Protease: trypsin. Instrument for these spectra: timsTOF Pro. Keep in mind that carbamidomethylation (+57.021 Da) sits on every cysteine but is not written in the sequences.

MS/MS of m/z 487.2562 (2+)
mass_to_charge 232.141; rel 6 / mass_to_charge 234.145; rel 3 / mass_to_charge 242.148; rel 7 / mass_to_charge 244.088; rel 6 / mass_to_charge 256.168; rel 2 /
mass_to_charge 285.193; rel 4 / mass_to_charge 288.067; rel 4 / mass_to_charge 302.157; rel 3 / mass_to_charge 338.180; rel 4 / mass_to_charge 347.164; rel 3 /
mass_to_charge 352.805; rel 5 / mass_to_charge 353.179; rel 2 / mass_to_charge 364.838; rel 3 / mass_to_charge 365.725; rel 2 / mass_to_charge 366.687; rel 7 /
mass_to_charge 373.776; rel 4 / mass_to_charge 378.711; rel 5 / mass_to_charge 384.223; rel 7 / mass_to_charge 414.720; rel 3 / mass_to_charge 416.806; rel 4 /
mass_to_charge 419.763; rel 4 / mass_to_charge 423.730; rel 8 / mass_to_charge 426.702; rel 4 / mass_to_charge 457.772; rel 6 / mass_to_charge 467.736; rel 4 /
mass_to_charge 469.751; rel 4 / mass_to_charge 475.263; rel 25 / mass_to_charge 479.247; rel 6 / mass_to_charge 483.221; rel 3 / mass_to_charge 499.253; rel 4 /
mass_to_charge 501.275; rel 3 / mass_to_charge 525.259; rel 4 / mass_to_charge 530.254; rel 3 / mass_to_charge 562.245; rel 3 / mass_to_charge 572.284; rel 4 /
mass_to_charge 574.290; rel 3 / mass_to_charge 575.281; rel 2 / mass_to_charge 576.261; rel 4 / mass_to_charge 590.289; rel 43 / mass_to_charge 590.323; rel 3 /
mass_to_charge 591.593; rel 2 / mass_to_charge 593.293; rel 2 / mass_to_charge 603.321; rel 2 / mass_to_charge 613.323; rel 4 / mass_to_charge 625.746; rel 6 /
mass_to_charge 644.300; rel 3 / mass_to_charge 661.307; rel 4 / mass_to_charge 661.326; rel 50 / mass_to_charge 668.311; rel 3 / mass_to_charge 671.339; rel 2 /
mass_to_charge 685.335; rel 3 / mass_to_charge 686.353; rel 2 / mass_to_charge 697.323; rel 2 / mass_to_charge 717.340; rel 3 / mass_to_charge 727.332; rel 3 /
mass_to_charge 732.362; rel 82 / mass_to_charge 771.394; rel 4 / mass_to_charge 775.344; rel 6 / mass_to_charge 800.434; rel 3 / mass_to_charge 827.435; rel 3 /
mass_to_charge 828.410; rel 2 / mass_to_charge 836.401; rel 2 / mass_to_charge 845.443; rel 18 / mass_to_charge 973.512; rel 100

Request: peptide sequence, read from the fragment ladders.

Since the precursor at m/z 487.2562 has charge 2+, its neutral mass is 972.498 Da.

y series | from C-terminus | start H2O + H+ (19.018):
y2 232.141: +213.123 = a gap (could be G + R, or N + V, in either order)
y3 347.164: +115.023 = D
y4 475.263: +128.099 = K
y5 590.289: +115.026 = D
y6 661.326: +71.037 = A
y7 732.362: +71.036 = A
y8 845.443: +113.081 = L/I
From the last y ion up to MH+: 128.06 = a gap (could be Q, or A + G, in either order)

Starting from a proton (1.007), the b series reads from the N-terminus:
b ion 242.148: +241.141 = a gap (could be L/I + Q, in either order)
b ion 384.223: +142.075 = a gap consistent with A + A
b ion 499.253: +115.030 = D

So far the sequence reads [128.06 Da]LAADKD[213.123 Da], with masses in place of the unread parts. L is written for L/I.

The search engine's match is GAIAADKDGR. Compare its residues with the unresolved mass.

The gap of 128.06 is GA, calculated 128.059.
The gap of 213.123 is GR, calculated 213.123.
The peptide's calculated mass is 972.499 Da.

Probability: 99%
What each peak is: 232.141 = y2; 347.164 = y3; 475.263 = y4; 590.289 = y5; 661.326 = y6; 732.362 = y7; 366.687 = y7 2+; 845.443 = y8; 242.148 = b3; 384.223 = b5; 499.253 = b6; 572.284 = y5-H2O; 644.300 = y6-NH3; 827.435 = y8-H2O; 828.410 = y8-NH3; 414.720 = y8-NH3 2+